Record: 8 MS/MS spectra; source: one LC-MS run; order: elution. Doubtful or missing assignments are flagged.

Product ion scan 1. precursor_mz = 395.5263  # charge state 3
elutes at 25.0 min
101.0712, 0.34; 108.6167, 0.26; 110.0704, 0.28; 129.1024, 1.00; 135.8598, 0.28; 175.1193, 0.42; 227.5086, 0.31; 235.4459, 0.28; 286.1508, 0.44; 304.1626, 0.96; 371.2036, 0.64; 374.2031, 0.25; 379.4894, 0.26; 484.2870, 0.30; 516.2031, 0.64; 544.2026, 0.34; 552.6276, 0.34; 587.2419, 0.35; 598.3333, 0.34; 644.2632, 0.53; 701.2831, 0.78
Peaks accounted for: y1 (175.1193), y2 (304.1626), y4 (516.2031), y5 (587.2419), y6 (644.2632), y7 (701.2831), b5 (371.2036), b6 (484.2870), b8 (598.3333), y2-H2O (286.1508)
First choice: GKGGALGGAN[Ammonia-loss]DER, 0.75; else other, 0.25

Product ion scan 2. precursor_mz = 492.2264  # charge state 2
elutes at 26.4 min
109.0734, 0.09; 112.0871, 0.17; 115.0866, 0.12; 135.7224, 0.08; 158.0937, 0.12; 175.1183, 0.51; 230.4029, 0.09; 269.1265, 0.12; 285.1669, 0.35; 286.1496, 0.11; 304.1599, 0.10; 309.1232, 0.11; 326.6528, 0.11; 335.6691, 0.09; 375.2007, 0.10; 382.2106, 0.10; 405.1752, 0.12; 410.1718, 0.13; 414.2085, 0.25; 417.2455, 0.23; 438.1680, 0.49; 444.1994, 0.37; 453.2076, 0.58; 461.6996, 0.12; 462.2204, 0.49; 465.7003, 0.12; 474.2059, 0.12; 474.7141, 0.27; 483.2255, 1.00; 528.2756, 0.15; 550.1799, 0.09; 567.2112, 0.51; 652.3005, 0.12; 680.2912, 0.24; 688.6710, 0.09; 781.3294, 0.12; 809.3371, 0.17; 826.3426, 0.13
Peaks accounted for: y1 (175.1183), y2 (304.1599), y3 (417.2455), b3 (285.1669), b4 (438.1680), b5 (567.2112), b6 (680.2912), b7 (809.3371), b7 2+ (405.1752), y1-NH3 (158.0937), y2-H2O (286.1496), y4-H2O (528.2756), b5-NH3 (550.1799), a4 (410.1718), a6 (652.3005), prec-H2O 2+ (483.2255), imm R-NH3 (112.0871)
First choice: AGREELER, carrying an aluminium ion in place of three protons (+23.958 Da) at an undetermined site, 0.90

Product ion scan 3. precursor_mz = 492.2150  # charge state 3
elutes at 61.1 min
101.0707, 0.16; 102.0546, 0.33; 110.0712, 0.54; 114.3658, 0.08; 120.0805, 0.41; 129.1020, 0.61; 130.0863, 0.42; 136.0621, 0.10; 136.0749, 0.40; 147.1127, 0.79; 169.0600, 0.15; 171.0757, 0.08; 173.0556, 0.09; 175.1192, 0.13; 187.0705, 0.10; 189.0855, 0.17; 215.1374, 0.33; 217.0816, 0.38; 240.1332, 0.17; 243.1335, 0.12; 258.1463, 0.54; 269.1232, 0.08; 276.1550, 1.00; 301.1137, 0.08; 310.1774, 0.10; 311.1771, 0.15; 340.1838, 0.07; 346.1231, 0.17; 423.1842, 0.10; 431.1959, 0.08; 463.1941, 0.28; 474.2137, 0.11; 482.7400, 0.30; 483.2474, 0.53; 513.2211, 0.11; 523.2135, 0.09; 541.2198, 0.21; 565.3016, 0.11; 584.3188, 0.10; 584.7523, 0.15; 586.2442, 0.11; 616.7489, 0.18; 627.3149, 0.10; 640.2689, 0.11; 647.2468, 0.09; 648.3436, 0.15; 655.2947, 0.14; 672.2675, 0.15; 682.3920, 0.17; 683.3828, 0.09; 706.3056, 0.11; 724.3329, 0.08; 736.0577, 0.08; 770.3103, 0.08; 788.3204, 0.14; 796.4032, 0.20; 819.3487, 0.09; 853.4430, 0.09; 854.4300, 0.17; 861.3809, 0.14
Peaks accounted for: y1 (147.1127), y2 (276.1550), y3 (423.1842), y4 (586.2442), y5 (788.3204), y6 2+ (463.1941), y9 2+ (616.7489), b2 (243.1335), y1-H2O (129.1020), y1-NH3 (130.0863), y2-H2O (258.1463), y5-H2O (770.3103), y6-CH4SO (861.3809), y6-CH4SO 2+ (431.1959), y9-CH4SO 2+ (584.7523), y10-H2O 2+ (672.2675), a2 (215.1374), EG-H2O internal (169.0600), EG internal (187.0705), imm E (102.0546), imm H (110.0712), imm Y (136.0749)
First choice: LEGSYHW[Oxidation]YM[Oxidation]EK, 0.75; else other, 0.25

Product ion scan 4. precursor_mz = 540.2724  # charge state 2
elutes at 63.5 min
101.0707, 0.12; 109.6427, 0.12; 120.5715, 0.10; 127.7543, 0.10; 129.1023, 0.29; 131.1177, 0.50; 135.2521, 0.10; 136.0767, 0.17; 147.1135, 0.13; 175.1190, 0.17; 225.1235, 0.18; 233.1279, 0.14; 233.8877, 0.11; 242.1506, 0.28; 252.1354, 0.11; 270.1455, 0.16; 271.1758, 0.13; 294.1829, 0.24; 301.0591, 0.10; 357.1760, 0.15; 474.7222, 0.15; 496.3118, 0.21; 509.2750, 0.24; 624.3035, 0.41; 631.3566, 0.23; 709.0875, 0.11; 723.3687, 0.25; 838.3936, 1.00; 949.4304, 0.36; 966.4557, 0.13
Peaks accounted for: y1 (147.1135), y2 (294.1829), y4 (509.2750), y5 (624.3035), y6 (723.3687), y7 (838.3936), y8 (966.4557), b2 (242.1506), b3 (357.1760), y1-H2O (129.1023), y8-NH3 (949.4304), y8-H2O 2+ (474.7222), b2-NH3 (225.1235), imm Q (101.0707)
First choice: LQDVN[Deamidated]SQFK, 0.95; else LQDVNSQ[Deamidated]FK, 0.05
Positional isomers that this scan does not fully resolve.

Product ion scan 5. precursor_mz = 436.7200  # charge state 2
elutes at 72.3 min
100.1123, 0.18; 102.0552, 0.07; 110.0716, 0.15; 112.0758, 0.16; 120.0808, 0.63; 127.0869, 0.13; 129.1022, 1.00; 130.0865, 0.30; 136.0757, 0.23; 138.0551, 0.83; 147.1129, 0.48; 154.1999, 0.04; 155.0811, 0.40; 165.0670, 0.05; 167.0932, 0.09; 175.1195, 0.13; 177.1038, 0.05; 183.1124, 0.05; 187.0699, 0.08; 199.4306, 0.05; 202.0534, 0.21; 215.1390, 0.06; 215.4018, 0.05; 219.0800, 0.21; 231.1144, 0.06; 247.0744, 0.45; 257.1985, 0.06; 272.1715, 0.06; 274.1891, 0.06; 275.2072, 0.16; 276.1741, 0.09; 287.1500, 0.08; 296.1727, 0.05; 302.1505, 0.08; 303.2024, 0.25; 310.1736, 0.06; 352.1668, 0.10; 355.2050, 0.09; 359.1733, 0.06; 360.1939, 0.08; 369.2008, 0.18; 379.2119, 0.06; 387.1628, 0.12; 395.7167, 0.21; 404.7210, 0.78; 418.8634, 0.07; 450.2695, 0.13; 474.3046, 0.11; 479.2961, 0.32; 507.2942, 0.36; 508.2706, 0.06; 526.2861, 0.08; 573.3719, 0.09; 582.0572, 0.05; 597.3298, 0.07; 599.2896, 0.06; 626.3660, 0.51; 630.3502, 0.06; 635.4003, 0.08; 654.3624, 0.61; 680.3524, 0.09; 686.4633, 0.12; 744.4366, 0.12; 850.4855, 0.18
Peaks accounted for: y1 (147.1129), y2 (303.2024), y3 (450.2695), y4 (507.2942), y5 (654.3624), b2 (219.0800), y1-H2O (129.1022), y1-NH3 (130.0865), b2-CH4SO (155.0811), b3-CH4SO (302.1505), b4-CH4SO (359.1733), prec-CH4SO 2+ (404.7210), FGF internal (352.1668), imm F (120.0808)
First choice: AM[Oxidation]FGFK[Formyl]K, 0.70; else [Formyl]-AM[Oxidation]FGFKK, 0.10; else other, 0.20
Positional isomers that this scan does not fully resolve.

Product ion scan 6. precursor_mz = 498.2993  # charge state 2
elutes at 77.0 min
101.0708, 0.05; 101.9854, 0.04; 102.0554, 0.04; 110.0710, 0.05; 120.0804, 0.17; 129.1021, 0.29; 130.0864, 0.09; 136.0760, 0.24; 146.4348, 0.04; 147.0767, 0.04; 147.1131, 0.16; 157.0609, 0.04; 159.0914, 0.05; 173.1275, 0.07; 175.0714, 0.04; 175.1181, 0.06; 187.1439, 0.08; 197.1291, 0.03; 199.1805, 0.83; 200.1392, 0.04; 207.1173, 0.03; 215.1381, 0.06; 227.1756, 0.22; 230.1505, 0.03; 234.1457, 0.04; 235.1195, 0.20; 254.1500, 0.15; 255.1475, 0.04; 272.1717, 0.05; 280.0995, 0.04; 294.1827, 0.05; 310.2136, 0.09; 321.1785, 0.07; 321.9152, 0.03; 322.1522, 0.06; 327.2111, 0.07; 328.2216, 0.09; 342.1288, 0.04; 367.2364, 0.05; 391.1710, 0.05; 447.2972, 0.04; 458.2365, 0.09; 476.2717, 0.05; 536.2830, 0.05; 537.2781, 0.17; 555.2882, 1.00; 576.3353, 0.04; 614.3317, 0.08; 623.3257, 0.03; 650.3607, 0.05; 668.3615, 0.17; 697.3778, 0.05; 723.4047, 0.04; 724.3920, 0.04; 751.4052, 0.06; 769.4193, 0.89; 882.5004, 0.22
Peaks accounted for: y1 (147.1131), y2 (234.1457), y3 (321.1785), y4 (458.2365), y5 (555.2882), y6 (668.3615), y7 (769.4193), y8 (882.5004), b2 (227.1756), b3 (328.2216), y1-H2O (129.1021), y1-NH3 (130.0864), y5-H2O (537.2781), y6-H2O (650.3607), y7-H2O (751.4052), b3-H2O (310.2136), a2 (199.1805), SS-CO internal (147.0767), SS-H2O internal (157.0609), SS internal (175.0714), IT-CO internal (187.1439), IT-H2O internal (197.1291), IT internal (215.1381), PH internal (235.1195), PHS internal (322.1522), imm H (110.0710)
First choice: IITLPHSSK, 0.99

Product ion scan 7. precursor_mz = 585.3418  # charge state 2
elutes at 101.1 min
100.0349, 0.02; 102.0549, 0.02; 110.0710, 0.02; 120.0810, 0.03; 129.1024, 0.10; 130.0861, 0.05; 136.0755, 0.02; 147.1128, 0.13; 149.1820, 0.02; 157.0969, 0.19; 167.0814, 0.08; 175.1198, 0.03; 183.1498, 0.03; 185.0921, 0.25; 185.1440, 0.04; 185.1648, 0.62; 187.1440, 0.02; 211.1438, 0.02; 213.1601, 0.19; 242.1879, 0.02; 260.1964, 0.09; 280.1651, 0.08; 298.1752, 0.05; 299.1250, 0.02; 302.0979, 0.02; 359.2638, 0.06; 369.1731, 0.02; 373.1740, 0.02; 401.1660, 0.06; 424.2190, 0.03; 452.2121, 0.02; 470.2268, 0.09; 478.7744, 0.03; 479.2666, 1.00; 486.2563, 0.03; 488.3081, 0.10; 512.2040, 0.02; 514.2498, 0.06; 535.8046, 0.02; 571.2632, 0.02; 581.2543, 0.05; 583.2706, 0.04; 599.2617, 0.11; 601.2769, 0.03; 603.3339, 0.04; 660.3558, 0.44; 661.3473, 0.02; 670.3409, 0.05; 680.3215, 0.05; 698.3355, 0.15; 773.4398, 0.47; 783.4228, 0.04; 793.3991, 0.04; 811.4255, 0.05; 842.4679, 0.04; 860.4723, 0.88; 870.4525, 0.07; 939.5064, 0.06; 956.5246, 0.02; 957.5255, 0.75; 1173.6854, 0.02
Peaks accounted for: y1 (147.1128), y2 (260.1964), y3 (359.2638), y4 (488.3081), y5 (603.3339), y6 (660.3558), y7 (773.4398), y8 (860.4723), y9 (957.5255), y9 2+ (479.2666), y10 2+ (535.8046), b2 (213.1601), b8 (811.4255), y1-H2O (129.1024), y1-NH3 (130.0861), y2-H2O (242.1879), y8-H2O (842.4679), y9-H2O (939.5064), a2 (185.1648), a8 (783.4228), PS-CO internal (157.0969), PS-H2O internal (167.0814), LP-CO internal (183.1498), PS internal (185.0921), LP internal (211.1438), LPS-H2O internal (280.1651), LPS internal (298.1752), GN[Deamidated]E internal (302.0979), SIGN[Deamidated] internal (373.1740), GN[Deamidated]EV internal (401.1660), PSIGN[Deamidated] internal (470.2268), imm E (102.0549)
First choice: VLPSIGN[Deamidated]EVLK, 0.99

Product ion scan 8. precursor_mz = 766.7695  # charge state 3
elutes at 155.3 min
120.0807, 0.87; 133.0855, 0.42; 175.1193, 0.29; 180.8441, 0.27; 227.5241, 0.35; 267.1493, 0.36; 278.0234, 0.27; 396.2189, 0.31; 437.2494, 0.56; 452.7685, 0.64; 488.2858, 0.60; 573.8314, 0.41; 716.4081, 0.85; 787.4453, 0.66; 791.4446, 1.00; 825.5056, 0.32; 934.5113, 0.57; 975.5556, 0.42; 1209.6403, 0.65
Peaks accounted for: y1 (175.1193), y7 (716.4081), y8 (787.4453), y9 (934.5113), y12 (1209.6403), b4 (437.2494), b8 (791.4446), b8 2+ (396.2189), b9 2+ (452.7685), b10 (975.5556), b10 2+ (488.2858), imm F (120.0807)
First choice: HTVVPGSLIALGAFFAGSIAVNR picked at isotope +1, 0.90

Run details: The sample is from Saccharomyces cerevisiae. The sample: material: mitochondria. Digestion of the proteins employed trypsin. Note that the instrument was Orbitrap Exploris 480.